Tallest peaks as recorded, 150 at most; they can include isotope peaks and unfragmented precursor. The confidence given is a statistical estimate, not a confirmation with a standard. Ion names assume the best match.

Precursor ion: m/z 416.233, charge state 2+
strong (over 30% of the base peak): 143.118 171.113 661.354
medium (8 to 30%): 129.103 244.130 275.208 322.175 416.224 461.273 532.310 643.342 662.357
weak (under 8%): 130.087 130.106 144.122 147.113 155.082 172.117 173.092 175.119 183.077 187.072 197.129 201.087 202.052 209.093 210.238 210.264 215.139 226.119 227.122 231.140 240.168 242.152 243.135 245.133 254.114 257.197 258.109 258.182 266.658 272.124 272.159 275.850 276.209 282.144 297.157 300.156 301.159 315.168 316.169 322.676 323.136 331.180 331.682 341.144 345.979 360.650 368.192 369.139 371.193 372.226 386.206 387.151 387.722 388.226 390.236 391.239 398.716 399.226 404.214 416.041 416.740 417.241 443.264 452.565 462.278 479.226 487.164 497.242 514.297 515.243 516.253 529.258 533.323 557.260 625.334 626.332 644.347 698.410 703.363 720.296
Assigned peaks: 147.113 [y_1 +K], 275.208 [y_2 +K], 390.236 [y_3 +D], 461.273 [y_4 +A], 231.140 [y_4++], 532.310 [y_5 +A], 266.658 [y_5++], 661.354 [y_6 +E], 331.180 [y_6++], 387.722 [y_7++ +L], 171.113 [b_2 +GL], 300.156 [b_3 +E], 371.193 [b_4 +A], 557.260 [b_6 +AD], 129.103 [y_1-H2O], 130.087 [y_1-NH3], 257.197 [y_2-H2O], 258.182 [y_2-NH3], 372.226 [y_3-H2O], 443.264 [y_4-H2O], 514.297 [y_5-H2O], 643.342 [y_6-H2O], 322.175 [y_6-H2O++], 282.144 [b_3-H2O], 143.118 [a_2], 272.159 [a_3], 173.092 [int EA-CO], 183.077 [int EA-H2O], 187.072 [int AD], 201.087 [int EA], 215.139 [int LE-CO], 243.135 [int LE], 244.130 [int DK], 254.114 [int EAA-H2O], 258.109 [int AAD], 272.124 [int EAA], 315.168 [int ADK], 386.206 [int AADK], 387.151 [int EAAD], 130.106 [y_1-H2O isotope], 144.122 [a_2 isotope], 172.117 [b_2 isotope], 245.133 [int DK isotope], 276.209 [y_2 isotope], 301.159 [b_3 isotope], 316.169 [int ADK isotope], 322.676 [y_6-H2O++ isotope], 331.682 [y_6++ isotope], 388.226 [y_7++ isotope], 391.239 [y_3 isotope], 462.278 [y_4 isotope], 644.347 [y_6-H2O isotope], 662.357 [y_6 isotope]
First choice: GLEAADKK (confident)
Modifications: none | Monoisotopic mass: 830.4498 Da | Explained intensity: 88% | Bond coverage: 7 of 7 | Source protein: 17S U2 SnRNP complex component HTATSF1 (HTATSF1, O43719) | Neutral mass: 830.451 Da | Residues whose order the peaks leave open: none

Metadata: In terms of species, the sample is from Homo sapiens. For digestion, trypsin was used. Instrument used: LTQ Orbitrap. Fragmentation used: HCD.